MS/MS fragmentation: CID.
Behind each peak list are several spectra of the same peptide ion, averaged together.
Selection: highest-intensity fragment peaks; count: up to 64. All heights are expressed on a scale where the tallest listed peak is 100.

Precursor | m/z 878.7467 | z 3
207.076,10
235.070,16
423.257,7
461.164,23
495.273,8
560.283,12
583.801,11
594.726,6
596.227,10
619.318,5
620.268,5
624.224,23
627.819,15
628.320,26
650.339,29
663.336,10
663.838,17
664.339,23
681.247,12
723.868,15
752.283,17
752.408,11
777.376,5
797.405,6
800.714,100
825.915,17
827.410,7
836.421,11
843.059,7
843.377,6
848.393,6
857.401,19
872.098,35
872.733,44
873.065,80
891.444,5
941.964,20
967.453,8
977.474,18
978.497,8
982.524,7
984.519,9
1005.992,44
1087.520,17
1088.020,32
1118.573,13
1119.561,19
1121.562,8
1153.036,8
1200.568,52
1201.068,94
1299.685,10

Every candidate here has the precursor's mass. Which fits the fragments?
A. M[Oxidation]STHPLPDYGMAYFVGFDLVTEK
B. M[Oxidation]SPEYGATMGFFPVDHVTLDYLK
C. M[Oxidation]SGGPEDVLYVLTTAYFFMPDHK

B fits best.

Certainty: almost certain, 99%
Marked peaks:
ion	m/z
a2	207.076
b2	235.070
y3	423.257
b4	461.164
a5	596.227
b5	624.224
y11²⁺	650.339
b6	681.247
y12²⁺	723.868
b7	752.283
y6	752.408
y13²⁺	797.405
y21³⁺	800.714
y14²⁺	825.915
parent-CH4SO³⁺	857.401
parent-H2O³⁺	872.733
parent-NH3³⁺	873.065
y15²⁺	891.444
y16²⁺	941.964
y17²⁺	977.474
y18²⁺	1005.992
y19²⁺	1087.520
y19²⁺+i	1088.020
y21²⁺	1200.568
y21²⁺+i	1201.068
y11	1299.685